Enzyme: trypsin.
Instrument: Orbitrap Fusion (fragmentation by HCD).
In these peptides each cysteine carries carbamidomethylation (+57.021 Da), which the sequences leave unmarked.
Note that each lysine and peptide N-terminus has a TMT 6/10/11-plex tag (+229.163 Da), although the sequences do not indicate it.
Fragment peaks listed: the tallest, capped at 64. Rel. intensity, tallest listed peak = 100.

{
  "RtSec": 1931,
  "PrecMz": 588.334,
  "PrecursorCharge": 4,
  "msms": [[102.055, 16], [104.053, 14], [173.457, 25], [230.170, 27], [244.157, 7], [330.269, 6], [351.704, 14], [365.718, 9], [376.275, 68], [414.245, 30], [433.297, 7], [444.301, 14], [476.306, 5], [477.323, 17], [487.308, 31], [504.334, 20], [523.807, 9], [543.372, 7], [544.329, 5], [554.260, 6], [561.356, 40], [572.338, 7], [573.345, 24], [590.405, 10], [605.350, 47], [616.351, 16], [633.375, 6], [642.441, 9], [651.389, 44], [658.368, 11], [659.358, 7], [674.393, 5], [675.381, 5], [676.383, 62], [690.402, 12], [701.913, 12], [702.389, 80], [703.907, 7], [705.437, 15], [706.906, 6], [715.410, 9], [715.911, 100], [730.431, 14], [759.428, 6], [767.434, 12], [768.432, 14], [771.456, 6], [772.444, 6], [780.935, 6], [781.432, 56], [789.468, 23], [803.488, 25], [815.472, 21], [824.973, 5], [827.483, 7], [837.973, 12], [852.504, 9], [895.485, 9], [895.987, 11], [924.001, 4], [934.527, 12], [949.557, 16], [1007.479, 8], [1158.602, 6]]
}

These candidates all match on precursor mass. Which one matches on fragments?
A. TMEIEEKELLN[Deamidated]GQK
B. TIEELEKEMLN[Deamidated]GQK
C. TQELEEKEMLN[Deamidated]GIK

Candidate B. Matched b and y ions per candidate: 9 for A, 18 for B and 1 for C.

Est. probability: 0.99
Identified fragments: {"376.275": "y1", "504.334": "y2", "561.356": "y3", "676.383": "y4", "789.468": "y5", "703.907": "y8++", "768.432": "y9++", "824.973": "y10++", "444.301": "b2", "573.345": "b3", "702.389": "b4", "815.472": "b5", "651.389": "b7++", "715.911": "b8++", "781.432": "b9++", "837.973": "b10++", "895.485": "b11++", "924.001": "b12++", "487.308": "y2-NH3", "244.157": "y2-NH3++", "544.329": "y3-NH3", "658.368": "y4-H2O", "659.358": "y4-NH3", "772.444": "y5-NH3", "759.428": "y9-H2O++", "706.906": "b8-H2O++", "674.393": "a4", "616.351": "internal EKE", "102.055": "imm E", "104.053": "imm M", "230.170": "cleaved tag", "895.987": "b11++ iso1"}